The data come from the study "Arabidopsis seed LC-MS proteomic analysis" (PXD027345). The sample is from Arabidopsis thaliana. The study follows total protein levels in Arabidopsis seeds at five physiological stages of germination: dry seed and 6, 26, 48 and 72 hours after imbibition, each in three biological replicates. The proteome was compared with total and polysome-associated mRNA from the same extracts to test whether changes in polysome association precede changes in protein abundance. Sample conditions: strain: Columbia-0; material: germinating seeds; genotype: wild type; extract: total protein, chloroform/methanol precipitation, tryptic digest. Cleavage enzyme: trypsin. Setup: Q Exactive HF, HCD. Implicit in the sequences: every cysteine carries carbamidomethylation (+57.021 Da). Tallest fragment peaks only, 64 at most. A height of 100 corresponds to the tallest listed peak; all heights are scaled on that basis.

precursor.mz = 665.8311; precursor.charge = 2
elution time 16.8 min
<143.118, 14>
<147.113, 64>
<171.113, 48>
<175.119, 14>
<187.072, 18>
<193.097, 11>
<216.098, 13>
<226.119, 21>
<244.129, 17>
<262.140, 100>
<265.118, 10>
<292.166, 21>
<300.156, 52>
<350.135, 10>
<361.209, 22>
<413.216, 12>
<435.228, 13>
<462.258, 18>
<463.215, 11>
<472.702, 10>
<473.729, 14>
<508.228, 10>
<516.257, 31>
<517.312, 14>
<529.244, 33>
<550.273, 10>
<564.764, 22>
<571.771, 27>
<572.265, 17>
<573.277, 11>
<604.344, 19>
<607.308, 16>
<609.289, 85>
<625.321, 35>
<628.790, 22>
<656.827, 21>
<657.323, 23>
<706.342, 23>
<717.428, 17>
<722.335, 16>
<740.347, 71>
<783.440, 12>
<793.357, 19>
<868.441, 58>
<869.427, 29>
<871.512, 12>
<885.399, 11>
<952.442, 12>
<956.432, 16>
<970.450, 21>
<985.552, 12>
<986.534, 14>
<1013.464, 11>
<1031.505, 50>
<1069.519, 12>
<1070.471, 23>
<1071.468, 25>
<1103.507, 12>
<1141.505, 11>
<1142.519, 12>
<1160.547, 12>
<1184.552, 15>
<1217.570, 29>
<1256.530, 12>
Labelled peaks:
  147.113 y1
  262.140 y2
  361.209 y3
  462.258 y4
  625.321 y5
  740.347 y6
  868.441 y7
  1031.505 y8
  516.257 y8^2+
  1160.547 y9
  1217.570 y10
  609.289 y10^2+
  171.113 b2
  300.156 b3
  463.215 b4
  706.342 b6
  970.450 b8
  1069.519 b9
  1184.552 b10
  244.129 y2-18
  607.308 y5-18
  722.335 y6-18
  571.771 y9-18^2+
  572.265 y9-17^2+
  952.442 b8-18
  143.118 a2
  656.827 p-18^2+
  657.323 p-17^2+
  187.072 GE internal
  265.118 YT internal
  292.166 YK internal
  350.135 GEY internal
Top hit: LGEYKDYTVDK, 0.99
Modified residues: none | Elemental formula: C60H91N13O21 | Monoisotopic mass: 1329.6452 Da | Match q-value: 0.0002 | Measured neutral mass: 1329.648 Da